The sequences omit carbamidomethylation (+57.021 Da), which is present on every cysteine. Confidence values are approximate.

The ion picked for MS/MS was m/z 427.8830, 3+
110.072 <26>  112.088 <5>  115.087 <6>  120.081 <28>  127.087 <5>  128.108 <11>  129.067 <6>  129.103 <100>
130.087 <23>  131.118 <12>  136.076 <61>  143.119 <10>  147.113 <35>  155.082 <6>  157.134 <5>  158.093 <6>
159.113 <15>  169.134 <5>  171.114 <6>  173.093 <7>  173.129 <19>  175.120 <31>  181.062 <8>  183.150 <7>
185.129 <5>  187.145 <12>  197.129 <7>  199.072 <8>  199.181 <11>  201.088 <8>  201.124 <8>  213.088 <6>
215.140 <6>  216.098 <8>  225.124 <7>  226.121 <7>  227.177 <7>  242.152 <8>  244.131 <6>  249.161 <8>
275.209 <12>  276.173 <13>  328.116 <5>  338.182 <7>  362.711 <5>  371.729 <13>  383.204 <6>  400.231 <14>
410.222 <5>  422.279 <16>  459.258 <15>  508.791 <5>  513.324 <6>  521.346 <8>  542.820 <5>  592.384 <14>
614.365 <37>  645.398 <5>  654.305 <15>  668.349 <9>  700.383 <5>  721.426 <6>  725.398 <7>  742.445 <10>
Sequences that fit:
- SQEDTEAVFKK (secure, 99%)
Mods: none
Formula: C55H88N14O21
Theoretical neutral mass: 1280.6248 Da
Matched intensity: 32%
Bond coverage: 7 of 10
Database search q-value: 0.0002
Protein: U3 small nucleolar RNA-associated protein 6 homolog (UTP6, Q9NYH9)
Position in protein: 453-463
Taxon: Homo sapiens
Observed mass: 1280.627 Da
Order not shown by the fragments: S1-Q2, E3-T5
What each peak is:
y1: 147.113
y2: 275.209
y3: 422.279
y4: 521.346
y5: 592.384
y6: 721.426
b2: 216.098
y1-H2O: 129.103
y1-NH3: 130.087
b2-NH3: 199.072
b3-NH3: 328.116
imm F: 120.081

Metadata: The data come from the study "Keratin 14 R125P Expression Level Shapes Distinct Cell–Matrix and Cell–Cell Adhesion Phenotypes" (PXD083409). In terms of species, the sample is from Homo sapiens. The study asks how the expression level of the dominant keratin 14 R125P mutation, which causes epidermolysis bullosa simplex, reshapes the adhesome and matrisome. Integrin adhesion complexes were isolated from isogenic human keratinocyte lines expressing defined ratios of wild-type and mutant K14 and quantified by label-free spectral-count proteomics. Sample conditions: material: integrin adhesion complexes from keratinocytes; time: 72 h culture; extract: DTBP-crosslinked integrin adhesion complex isolation, in-gel trypsin digestion. The peptides come from proteins digested with trypsin. The data come from Q Exactive HF.